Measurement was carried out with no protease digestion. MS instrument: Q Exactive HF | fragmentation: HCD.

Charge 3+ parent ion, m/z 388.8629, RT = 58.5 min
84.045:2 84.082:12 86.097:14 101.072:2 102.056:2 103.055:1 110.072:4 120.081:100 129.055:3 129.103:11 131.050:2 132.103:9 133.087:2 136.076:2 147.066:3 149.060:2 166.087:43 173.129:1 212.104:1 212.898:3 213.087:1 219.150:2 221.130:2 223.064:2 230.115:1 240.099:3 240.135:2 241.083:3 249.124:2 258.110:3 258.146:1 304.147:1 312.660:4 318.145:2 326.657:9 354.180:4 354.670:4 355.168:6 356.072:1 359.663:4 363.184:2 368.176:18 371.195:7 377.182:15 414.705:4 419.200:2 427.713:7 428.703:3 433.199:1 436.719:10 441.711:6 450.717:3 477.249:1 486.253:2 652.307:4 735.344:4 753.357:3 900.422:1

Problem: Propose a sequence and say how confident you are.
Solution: KEQEHTFVF, confident

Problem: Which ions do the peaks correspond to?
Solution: {"84.045": "E-H2O immonium", "84.082": "K-NH3 immonium", "101.072": "Q immonium", "102.056": "E immonium", "110.072": "H immonium", "120.081": "F immonium", "166.087": "y1", "230.115": "int. EQ-CO", "240.099": "int. EQ-H2O", "240.135": "b2-H2O", "249.124": "b4-H2O^2", "258.110": "int. EQ", "258.146": "b2", "318.145": "b5-NH3^2", "326.657": "b5^2", "368.176": "b6-H2O^2", "377.182": "b6^2", "441.711": "b7-H2O^2", "450.717": "b7^2", "652.307": "b5", "735.344": "b6-H2O", "753.357": "b6", "900.422": "b7"}

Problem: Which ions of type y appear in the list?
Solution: y1.

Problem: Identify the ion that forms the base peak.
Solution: The identity of the m/z 120.081 peak is F immonium: the immonium ion of phenylalanine.

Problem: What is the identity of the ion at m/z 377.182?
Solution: m/z 377.182 represents b6^2, namely the first 6 residues (KEQEHT), charge 2+.

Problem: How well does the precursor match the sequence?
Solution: Theoretical m/z = 388.8610, thus error = +4.9 ppm.